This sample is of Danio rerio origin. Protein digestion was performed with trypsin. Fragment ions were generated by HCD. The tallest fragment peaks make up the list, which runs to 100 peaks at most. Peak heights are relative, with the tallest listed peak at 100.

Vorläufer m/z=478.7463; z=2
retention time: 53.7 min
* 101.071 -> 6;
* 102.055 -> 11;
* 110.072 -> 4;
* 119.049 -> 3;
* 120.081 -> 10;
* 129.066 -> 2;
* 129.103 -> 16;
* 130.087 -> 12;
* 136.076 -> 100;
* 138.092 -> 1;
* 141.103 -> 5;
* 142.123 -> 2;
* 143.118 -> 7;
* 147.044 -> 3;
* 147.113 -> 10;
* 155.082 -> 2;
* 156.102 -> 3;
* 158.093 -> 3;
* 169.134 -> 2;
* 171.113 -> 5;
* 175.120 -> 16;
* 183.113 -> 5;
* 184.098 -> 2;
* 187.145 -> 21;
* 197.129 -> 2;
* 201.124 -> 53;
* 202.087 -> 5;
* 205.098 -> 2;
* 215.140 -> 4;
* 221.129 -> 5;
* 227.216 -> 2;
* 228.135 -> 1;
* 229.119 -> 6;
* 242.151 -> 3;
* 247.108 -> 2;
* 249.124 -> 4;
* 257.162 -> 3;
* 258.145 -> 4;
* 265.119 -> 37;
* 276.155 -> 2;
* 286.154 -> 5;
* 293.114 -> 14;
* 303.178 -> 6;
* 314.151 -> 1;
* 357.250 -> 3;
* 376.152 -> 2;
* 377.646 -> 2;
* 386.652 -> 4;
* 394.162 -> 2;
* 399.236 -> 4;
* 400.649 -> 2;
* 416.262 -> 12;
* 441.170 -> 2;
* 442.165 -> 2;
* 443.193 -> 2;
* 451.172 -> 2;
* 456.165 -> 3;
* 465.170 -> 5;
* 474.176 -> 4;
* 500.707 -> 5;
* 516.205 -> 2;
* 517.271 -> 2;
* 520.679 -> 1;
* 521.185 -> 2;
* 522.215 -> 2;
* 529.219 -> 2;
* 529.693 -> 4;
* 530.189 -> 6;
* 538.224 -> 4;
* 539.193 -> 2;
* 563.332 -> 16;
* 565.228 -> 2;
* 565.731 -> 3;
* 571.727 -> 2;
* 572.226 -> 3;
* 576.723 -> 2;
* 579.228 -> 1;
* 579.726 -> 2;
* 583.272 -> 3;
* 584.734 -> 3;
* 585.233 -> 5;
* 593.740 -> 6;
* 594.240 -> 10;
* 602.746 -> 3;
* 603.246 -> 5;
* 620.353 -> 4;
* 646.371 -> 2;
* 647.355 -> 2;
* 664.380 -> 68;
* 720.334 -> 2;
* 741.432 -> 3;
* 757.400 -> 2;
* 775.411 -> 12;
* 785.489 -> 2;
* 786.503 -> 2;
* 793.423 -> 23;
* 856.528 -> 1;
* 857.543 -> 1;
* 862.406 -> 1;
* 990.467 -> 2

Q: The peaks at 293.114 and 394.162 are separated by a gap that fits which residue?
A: The interval measures 101.048 and matches threonine (T), residue mass 101.048.

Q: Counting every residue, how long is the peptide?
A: Number of residues: 7.

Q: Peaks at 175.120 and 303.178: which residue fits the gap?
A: Observed difference: 128.058. Matching residue: glutamine (Q). Residue mass: 128.059.

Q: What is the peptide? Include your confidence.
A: YETFLQR (99%)

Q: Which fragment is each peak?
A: 101.071 [immonium Q], 102.055 [immonium E], 120.081 [immonium F], 136.076 [immonium Y], 158.093 [y_1-17], 175.120 [y_1], 221.129 [internal TF-28], 242.151 [internal LQ], 249.124 [internal TF], 265.119 [a_2], 286.154 [y_2-17], 293.114 [b_2], 303.178 [y_2], 376.152 [b_3-18], 394.162 [b_3], 399.236 [y_3-17], 416.262 [y_3], 563.332 [y_4], 646.371 [y_5-18], 647.355 [y_5-17], 664.380 [y_5], 775.411 [y_6-18], 793.423 [y_6]
Probable second peptide in the scan: TIDLGAAAHYTGDK (3+, m/z 478.24): 147.113 [y_1], 215.140 [b_2], 583.272 [y_5], 720.334 [y_6], 862.406 [y_8], 990.467 [y_10]